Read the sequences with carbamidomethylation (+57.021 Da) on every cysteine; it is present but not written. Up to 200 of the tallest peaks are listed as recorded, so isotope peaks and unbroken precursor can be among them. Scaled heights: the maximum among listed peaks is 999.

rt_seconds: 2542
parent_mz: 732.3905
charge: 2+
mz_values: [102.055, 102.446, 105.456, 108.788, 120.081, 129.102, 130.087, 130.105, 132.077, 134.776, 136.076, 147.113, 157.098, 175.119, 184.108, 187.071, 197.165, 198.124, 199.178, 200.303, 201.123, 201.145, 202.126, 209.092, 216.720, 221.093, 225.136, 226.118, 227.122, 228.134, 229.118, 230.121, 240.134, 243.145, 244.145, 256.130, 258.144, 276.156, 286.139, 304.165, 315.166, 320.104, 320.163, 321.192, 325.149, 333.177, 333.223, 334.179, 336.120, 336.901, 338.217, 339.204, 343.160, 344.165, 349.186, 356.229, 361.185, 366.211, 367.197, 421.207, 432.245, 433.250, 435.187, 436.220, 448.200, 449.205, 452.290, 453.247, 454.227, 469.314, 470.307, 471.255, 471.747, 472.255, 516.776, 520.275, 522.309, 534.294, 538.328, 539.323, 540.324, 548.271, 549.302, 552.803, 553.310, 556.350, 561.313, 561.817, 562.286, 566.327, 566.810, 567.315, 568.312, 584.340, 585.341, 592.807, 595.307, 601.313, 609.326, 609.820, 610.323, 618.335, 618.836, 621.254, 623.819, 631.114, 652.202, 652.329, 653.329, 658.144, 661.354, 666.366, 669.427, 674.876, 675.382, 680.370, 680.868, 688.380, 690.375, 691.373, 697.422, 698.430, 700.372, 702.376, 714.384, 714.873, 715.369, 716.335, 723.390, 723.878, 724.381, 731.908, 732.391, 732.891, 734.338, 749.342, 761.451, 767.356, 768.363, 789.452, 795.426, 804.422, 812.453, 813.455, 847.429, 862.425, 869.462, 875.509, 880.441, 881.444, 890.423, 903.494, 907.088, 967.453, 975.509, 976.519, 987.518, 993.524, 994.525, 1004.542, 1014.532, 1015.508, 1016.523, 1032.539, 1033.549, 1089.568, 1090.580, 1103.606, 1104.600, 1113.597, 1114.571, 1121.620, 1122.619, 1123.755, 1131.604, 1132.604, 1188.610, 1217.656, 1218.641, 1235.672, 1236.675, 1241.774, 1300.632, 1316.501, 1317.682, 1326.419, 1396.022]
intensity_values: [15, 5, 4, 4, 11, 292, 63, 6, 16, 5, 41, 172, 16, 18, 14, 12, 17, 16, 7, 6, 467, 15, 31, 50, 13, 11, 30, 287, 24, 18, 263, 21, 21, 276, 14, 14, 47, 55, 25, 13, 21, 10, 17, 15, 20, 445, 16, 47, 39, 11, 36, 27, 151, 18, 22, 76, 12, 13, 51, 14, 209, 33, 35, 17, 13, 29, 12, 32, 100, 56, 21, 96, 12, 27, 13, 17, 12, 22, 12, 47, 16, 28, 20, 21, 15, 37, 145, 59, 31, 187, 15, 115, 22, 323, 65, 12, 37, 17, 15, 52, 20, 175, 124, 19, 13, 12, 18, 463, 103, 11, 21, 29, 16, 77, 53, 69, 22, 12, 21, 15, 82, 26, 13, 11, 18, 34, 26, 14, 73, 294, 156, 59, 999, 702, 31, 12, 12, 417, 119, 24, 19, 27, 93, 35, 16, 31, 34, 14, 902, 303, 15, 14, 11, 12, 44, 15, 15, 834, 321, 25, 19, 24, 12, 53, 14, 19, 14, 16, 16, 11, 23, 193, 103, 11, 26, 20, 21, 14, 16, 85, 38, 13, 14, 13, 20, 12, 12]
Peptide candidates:
1) DLNKLLDGYVGEK (0.99)
Mods: none | Monoisotopic mass: 1462.7668 Da | Measured neutral mass: 1462.766 Da | Order not fixed by the main ion series: none
Ion assignments: 147.113 is y1; 276.156 is y2; 333.177 is y3; 432.245 is y4; 595.307 is y5; 652.329 is y6; 767.356 is y7; 880.441 is y8; 993.524 is y9; 1121.620 is y10; 561.313 is y10^2; 1235.672 is y11; 618.335 is y11^2; 674.876 is y12^2; 229.118 is b2; 343.160 is b3; 471.255 is b4; 584.340 is b5; 697.422 is b6; 812.453 is b7; 1032.539 is b9; 516.776 is b9^2; 1131.604 is b10; 129.102 is y1-H2O; 130.087 is y1-NH3; 258.144 is y2-H2O; 749.342 is y7-H2O; 862.425 is y8-H2O; 975.509 is y9-H2O; 1103.606 is y10-H2O; 1104.600 is y10-NH3; 552.803 is y10-NH3^2; 1217.656 is y11-H2O; 1218.641 is y11-NH3; 609.326 is y11-H2O^2; 609.820 is y11-NH3^2; 666.366 is y12-NH3^2; 325.149 is b3-H2O; 453.247 is b4-H2O; 454.227 is b4-NH3; 566.327 is b5-H2O; 567.315 is b5-NH3; 795.426 is b7-NH3; 1014.532 is b9-H2O; 1015.508 is b9-NH3; 1113.597 is b10-H2O; 1114.571 is b10-NH3; 1300.632 is b12-NH3; 201.123 is a2; 315.166 is a3; 669.427 is a6; 1004.542 is a9; 723.390 is p-H2O^2; 723.878 is p-NH3^2; 732.391 is p^2; 157.098 is internal VG; 187.071 is internal GE; 221.093 is internal GY; 228.134 is internal LN; 243.145 is internal NK; 286.139 is internal LDG; 320.163 is internal GYV; 336.120 is internal DGY; 356.229 is internal LNK; 435.187 is internal DGYV; 449.205 is internal LDGY; 469.314 is internal LNKL; 102.055 is Imm-E; 136.076 is Imm-Y; 130.105 is y1-H2O 13C; 202.126 is a2 13C; 230.121 is b2 13C; 334.179 is y3 13C; 344.165 is b3 13C; 433.250 is y4 13C; 472.255 is b4 13C; 561.817 is y10^2 13C; 585.341 is b5 13C; 610.323 is y11-NH3^2 13C; 618.836 is y11^2 13C; 653.329 is y6 13C; 675.382 is y12^2 13C; 698.430 is b6 13C; 724.381 is p-NH3^2 13C; 732.891 is p^2 13C; 768.363 is y7 13C; 813.455 is b7 13C; 881.444 is y8 13C; 976.519 is y9-H2O 13C; 994.525 is y9 13C; 1033.549 is b9 13C; 1122.619 is y10 13C; 1132.604 is b10 13C; 1236.675 is y11 13C

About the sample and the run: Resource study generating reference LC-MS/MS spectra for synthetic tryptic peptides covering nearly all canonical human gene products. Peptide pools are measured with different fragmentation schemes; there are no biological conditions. The sample: run type: standard. Method used for fragmentation: HCD. The peptides are synthetic standards.